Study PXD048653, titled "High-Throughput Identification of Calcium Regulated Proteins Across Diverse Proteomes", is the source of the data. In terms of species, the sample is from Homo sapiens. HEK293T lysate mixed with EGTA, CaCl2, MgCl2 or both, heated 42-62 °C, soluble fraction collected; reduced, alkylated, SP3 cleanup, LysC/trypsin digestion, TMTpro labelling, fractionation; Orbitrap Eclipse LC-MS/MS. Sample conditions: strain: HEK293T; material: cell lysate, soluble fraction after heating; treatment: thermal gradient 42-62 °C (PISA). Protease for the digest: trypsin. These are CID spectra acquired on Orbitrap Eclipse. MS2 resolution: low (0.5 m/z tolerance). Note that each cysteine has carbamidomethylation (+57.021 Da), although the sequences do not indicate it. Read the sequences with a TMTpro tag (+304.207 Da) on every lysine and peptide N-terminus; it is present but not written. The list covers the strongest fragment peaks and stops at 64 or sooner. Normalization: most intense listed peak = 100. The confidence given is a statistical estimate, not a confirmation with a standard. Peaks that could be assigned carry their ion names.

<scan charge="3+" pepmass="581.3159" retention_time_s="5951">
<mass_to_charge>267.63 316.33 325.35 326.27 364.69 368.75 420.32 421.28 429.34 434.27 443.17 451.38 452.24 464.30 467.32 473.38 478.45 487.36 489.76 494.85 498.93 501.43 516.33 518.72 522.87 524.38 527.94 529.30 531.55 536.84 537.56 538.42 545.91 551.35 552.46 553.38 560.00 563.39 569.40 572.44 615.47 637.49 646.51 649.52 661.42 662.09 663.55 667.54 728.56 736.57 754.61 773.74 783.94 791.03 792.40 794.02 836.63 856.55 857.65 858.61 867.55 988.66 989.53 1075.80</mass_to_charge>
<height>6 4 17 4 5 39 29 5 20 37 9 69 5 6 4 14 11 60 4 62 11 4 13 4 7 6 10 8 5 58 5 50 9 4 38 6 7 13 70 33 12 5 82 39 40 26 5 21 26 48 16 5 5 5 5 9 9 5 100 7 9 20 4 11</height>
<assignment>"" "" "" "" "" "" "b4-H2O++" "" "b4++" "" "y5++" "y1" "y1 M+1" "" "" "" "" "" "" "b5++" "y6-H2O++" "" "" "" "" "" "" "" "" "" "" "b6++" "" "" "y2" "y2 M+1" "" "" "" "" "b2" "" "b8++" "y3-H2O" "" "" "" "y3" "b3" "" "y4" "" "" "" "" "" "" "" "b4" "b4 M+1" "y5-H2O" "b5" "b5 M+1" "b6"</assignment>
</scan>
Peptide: YFLEMSDTK
How sure: 99%
PTMs: only the fixed ones; Formula: C67[13C]14H126N12[15N]4O23S; Calculated mass: 1740.9254 Da; Precursor error: +0.3 ppm; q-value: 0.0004; Protein: Protein kinase C theta type (PRKCQ, Q04759); Residues: 121-129; Taxon: Homo sapiens; Neutral mass: 1740.926 Da